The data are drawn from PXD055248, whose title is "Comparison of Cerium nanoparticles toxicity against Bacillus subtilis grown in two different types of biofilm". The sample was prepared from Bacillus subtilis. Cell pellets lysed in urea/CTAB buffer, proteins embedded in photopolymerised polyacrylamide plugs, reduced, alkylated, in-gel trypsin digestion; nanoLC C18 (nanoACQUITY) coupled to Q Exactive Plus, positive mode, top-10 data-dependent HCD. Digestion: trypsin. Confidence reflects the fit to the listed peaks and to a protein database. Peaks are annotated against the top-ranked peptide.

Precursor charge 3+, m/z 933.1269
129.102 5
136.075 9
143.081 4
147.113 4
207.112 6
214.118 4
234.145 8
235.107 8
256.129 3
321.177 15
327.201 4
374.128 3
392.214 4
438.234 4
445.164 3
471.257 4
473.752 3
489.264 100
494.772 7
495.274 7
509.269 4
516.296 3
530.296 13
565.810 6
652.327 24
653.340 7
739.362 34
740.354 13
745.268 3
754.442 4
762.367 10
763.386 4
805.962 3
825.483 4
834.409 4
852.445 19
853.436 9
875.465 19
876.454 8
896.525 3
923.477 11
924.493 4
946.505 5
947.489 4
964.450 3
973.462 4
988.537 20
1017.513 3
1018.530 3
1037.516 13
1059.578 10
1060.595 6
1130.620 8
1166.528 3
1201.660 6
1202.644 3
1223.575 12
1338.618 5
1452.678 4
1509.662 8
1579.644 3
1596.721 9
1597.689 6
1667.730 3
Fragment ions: {"489.264": "y5", "739.362": "y7", "652.327": "y6", "988.537": "b9", "852.445": "y8", "875.465": "b8", "321.177": "y3", "1037.516": "y10", "530.296": "b10++", "1223.575": "y12", "923.477": "y9", "762.367": "b7", "1059.578": "b10", "1596.721": "y16", "136.075": "immonium Y", "235.107": "b2", "1509.662": "y15", "1130.620": "b11", "234.145": "y2", "495.274": "b9++ iso1", "494.772": "b9++", "565.810": "b11++", "207.112": "a2", "1201.660": "b12", "1338.618": "y13", "129.102": "y1-H2O", "471.257": "y5-H2O", "147.113": "y1", "438.234": "b8++", "973.462": "b20++", "1452.678": "y14", "392.214": "y4", "143.081": "int. AA", "327.201": "int. NVL", "214.118": "int. NV", "374.128": "int. SGND", "964.450": "b20-H2O++", "256.129": "int. PAS", "1667.730": "y17"}
Leading candidate: YAADKNVLIAAASGNDGENALSYPASSK (99%)
PTMs: none
Elemental formula: C120H189N33O44
Calculated mass: 2796.3566 Da
Cleavages seen: 21 of 27
Precursor neutral mass: 2796.359 Da